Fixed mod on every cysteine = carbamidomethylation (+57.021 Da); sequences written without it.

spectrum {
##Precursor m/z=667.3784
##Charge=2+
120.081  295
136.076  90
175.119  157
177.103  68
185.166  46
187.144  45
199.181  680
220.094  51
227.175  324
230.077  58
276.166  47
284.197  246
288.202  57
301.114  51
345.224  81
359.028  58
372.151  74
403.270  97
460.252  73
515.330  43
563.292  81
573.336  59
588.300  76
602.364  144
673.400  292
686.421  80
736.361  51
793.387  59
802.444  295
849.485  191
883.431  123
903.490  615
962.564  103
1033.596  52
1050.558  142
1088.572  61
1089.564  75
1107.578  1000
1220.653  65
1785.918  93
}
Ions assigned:
1107.578,y10
199.181,a2
903.490,y8
227.175,b2
802.444,y7
120.081,imm F
673.400,y6
284.197,b3
175.119,y1
602.364,y5
1050.558,y9
1089.564,y10-18
1220.653,y11
288.202,y2
515.330,y4
Peptide: LLGFTEASNILR
Estimated confidence: confident, 99%
Alternative assignments: none
Modifications: none | Calculated mass: 1332.7402 Da | Error: +1.6 ppm | Share of listed intensity explained: 70% | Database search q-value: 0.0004 | Residues the ladder does not order: N9-I10

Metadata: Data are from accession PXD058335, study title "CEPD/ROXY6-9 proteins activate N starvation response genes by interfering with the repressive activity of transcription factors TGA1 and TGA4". The sample originates from Arabidopsis thaliana. Experimental condition: strain: Col-0; material: root; treatment: biotin 150 µM, 1 h; extract: streptavidin pull-down of biotinylated proteins. Proteins were proteolysed with trypsin. What were the spectra measured on? Q Exactive HF. The peak lists were processed by MaxQuant, which moves fragments of known charge to their 1+ m/z.